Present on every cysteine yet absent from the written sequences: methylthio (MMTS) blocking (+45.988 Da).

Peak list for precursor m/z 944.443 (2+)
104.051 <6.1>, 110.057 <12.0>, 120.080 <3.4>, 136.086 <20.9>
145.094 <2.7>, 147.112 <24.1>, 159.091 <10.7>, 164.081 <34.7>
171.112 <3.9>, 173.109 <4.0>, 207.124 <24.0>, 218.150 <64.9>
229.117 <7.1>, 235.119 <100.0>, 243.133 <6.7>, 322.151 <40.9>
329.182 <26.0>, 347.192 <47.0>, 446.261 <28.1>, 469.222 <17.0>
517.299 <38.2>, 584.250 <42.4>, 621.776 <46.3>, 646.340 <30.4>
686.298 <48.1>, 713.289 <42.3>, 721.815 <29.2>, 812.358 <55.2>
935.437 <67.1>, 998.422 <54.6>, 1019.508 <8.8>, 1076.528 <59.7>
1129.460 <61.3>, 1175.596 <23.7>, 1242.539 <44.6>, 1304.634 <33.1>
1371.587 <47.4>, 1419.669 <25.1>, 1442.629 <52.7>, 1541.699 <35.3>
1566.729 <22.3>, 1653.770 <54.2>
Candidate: [Delta:H(2)C(2)]-HASFDEVGEMIEAVEAK (85%); none of these (15%)
Calculated monoisotopic mass: 1886.8720 Da
Explained intensity: 98%
Bond coverage: 16 of 16
Source protein: Uncharacterized protein (HPBE_LOCUS10477, A0A183FRK5)
Residues: 151-167
Stretches of unproven order: none
Peak annotations: immonium M 104.051, immonium F 120.080, a1 136.086, y1 147.112, b1 164.081, int. AV 171.112, a2 207.124, y2 218.150, int. EV 229.117, b2 235.119, int. IE 243.133, b3 322.151, y3-H2O 329.182, y3 347.192, y4 446.261, b4 469.222, y5 517.299, b5 584.250, b11++ 621.776, y6 646.340, b12++ 686.298, b6 713.289, b13++ 721.815, b7 812.358, parent-H2O++ 935.437, b9 998.422, y9 1019.508, y10 1076.528, b10 1129.460, y11 1175.596, b11 1242.539, y12 1304.634, b12 1371.587, y13 1419.669, b13 1442.629, b14 1541.699, y14 1566.729, y15 1653.770

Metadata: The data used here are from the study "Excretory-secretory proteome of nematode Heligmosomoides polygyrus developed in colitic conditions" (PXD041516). Biological source: Heligmosomoides polygyrus bakeri. Conditions of this sample: material: excretory-secretory products; time: L4 stage (6 days post infection). The protein sample was treated with trypsin for digestion. Instrument used: LTQ Orbitrap Elite.